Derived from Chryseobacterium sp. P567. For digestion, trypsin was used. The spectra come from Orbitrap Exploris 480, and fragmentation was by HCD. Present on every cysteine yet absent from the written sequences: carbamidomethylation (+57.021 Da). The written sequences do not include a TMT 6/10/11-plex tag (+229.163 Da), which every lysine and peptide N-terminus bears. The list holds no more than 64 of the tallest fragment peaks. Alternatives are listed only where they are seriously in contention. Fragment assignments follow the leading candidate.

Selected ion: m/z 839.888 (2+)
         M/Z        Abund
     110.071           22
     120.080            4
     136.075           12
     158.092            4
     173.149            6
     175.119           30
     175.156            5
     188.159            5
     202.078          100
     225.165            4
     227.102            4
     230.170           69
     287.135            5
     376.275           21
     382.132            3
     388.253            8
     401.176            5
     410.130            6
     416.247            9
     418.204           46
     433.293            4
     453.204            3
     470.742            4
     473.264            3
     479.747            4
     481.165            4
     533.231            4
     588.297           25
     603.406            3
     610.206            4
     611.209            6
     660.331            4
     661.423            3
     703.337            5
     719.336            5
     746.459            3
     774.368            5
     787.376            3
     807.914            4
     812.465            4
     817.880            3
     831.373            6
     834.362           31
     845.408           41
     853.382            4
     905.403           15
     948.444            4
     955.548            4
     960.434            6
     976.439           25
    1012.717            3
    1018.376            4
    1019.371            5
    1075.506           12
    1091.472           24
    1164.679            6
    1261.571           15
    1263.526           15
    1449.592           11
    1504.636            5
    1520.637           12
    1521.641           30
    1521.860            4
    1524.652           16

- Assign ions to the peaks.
  175.119 (y1+), 418.204 (y3+), 533.231 (y4+), 703.337 (y6+), 774.368 (y7+), 845.408 (y8+), 960.434 (y9+), 1091.472 (y10+), 1263.526 (y12+), 416.247 (b1+), 473.264 (b2+), 588.297 (b3+), 719.336 (b4+), 834.362 (b5+), 905.403 (b6+), 976.439 (b7+), 1075.506 (b8+), 1261.571 (b10+), 158.092 (y1-NH3+), 287.135 (y2-NH3+), 401.176 (y3-NH3+), 388.253 (a1+), 948.444 (a7+), 831.373 (prec-NH3++), 230.170 (tag ion)

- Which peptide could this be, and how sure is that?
  WGDMDAAVADNER, 99%

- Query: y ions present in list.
  y1, y3, y4, y6, y7, y8, y9, y10 and y12.

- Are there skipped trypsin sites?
  No missed cleavages.

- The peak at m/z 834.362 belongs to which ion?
  The peak at m/z 834.362 is b5+: the first 5 residues (WGDMD), charge 1+.

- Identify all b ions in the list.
  b1, b2, b3, b4, b5, b6, b7, b8 and b10.